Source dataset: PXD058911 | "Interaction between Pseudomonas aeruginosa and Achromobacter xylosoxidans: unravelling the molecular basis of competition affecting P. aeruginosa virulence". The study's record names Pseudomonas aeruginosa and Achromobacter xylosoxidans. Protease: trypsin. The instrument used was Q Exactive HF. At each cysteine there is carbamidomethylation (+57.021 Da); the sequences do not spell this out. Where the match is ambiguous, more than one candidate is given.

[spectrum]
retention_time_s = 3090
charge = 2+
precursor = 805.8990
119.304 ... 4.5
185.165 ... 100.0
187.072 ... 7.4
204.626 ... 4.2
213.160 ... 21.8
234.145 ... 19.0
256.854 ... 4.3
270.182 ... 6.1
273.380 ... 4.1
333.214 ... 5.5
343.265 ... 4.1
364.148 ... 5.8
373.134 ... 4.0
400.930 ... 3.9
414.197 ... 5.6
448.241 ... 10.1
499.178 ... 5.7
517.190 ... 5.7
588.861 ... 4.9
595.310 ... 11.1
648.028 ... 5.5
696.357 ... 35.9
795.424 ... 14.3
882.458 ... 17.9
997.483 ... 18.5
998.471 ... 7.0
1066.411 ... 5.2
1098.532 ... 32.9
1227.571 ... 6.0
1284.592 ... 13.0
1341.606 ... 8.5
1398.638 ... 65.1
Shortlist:
1) VIGGGETDSVTFDVSK, 99%
Molecular formula: C69H111N17O27
Theoretical neutral mass: 1609.7835 Da
Intensity explained: 85%
Bonds covered: 13 of 15
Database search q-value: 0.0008
Order taken from the database: V1-I2, S15-K16
Identified fragments:
a2 185.165
int(GE) 187.072
b2 213.160
y2 234.145
b3 270.182
y3 333.214
int(TFD) 364.148
y4 448.241
y5 595.310
y6 696.357
y7 795.424
y8 882.458
y9 997.483
b11-H2O 998.471
y10 1098.532
y11 1227.571
y12 1284.592
y14 1398.638